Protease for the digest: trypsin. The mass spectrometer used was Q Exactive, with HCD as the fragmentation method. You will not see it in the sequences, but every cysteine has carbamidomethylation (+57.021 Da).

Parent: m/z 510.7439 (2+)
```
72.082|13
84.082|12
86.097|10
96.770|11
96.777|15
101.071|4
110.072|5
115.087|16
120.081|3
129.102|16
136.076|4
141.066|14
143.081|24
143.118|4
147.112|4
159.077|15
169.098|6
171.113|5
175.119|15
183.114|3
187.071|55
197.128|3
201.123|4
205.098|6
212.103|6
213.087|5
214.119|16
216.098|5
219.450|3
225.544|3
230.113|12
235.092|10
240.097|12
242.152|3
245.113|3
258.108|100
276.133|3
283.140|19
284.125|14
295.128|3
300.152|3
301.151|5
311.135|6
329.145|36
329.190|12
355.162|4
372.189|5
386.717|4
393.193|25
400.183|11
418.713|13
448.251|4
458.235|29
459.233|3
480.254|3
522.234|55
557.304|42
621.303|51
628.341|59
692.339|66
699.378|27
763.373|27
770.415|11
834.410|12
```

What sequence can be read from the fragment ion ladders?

From precursor m/z 510.7439 and charge 2+, the neutral mass comes to 1019.473 Da.

y ions: C-terminus first, starting mass water plus a proton (19.018):
y1 175.119: +156.101 = R
y3 393.193: +218.074 = a gap consistent with A + M(+15.99), or M + S
y4 522.234: +129.041 = E
y5 621.303: +99.069 = V
y6 692.339: +71.036 = A
y7 763.373: +71.034 = A
y8 834.410: +71.037 = A
Beyond the last y ion, up to the whole peptide (MH+): 186.07 = a gap consistent with W, or A + D, or E + G

Reading the b ions from the N-terminus, with a proton (1.007) as the start:
b ion 187.071: +186.064 = a gap consistent with W, or A + D, or E + G
b ion 258.108: +71.037 = A
b ion 329.145: +71.037 = A
b ion 400.183: +71.038 = A

Result: [186.064 Da]AAAVE[218.074 Da]R, incomplete where a mass is shown.

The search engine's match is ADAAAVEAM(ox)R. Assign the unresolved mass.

AD accounts for the 186.064 gap (calc. 186.064).
AM(ox) accounts for the 218.074 gap (calc. 218.073).
Peptide mass: 1019.471 Da (calculated).

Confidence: very high, 99%
Peak identities: imm. V (72.082); int(AA-CO) (115.087); int(AA) (143.081); int(AV-CO) (143.118); a_2 (159.077); int(AV) (171.113); y_1 (175.119); b_2 (187.071); int(AAA) (214.119); a_3 (230.113); b_3-H2O (240.097); int(AAV) (242.152); b_3 (258.108); a_4 (301.151); b_4-H2O (311.135); b_4 (329.145); a_5 (372.189); y_3 (393.193); b_5 (400.183); y_4-CH4SO (458.235); y_4 (522.234); y_5-CH4SO (557.304); y_5 (621.303); y_6-CH4SO (628.341); y_6 (692.339); y_7-CH4SO (699.378); y_7 (763.373); y_8-CH4SO (770.415); y_8 (834.410)